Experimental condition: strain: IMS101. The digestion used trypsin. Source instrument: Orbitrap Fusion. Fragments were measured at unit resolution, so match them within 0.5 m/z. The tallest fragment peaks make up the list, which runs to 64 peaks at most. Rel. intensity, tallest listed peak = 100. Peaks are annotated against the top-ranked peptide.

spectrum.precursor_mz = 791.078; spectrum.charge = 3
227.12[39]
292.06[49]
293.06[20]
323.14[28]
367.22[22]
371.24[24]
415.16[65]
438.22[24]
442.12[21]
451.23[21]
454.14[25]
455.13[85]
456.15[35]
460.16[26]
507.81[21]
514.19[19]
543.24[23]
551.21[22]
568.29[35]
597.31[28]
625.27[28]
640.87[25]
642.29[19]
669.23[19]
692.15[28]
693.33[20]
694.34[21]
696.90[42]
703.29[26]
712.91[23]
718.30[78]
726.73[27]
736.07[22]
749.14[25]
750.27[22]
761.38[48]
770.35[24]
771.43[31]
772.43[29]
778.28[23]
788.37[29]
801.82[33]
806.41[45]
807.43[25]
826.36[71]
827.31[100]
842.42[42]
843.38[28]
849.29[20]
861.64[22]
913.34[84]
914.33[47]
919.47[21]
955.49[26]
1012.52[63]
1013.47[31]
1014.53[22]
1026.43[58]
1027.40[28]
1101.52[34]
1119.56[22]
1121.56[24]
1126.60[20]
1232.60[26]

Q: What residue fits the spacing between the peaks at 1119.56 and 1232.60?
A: The match is leucine or isoleucine (L/I): gap 113.04, residue mass 113.08.

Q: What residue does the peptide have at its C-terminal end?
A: Residue: lysine (K).

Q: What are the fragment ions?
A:
m/z 367.22: y3+
m/z 454.14: y4+
m/z 551.21: y5-NH3+ or b11-H2O++
m/z 568.29: y5+
m/z 692.15: y20+++
m/z 712.91: y14++
m/z 801.82: b16++
m/z 826.36: y8+
m/z 913.34: y9+
m/z 914.33: y9+ iso1
m/z 919.47: a9+
m/z 1026.43: y10+
m/z 1027.40: y10+ iso1
m/z 1119.56: b11+
m/z 1121.56: y22++ or y11-H2O+
m/z 1232.60: b12+

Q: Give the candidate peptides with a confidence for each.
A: EAPEPPKPTATILLSGNSNSYGK
ID confidence: firm

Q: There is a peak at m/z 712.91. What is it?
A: The peak at m/z 712.91 belongs to y14++, i.e. the last 14 residues (ATILLSGNSNSYGK), charge 2+.

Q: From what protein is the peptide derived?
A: Fimbrial assembly (Tery_1606, Q115D9), residues 156 to 178.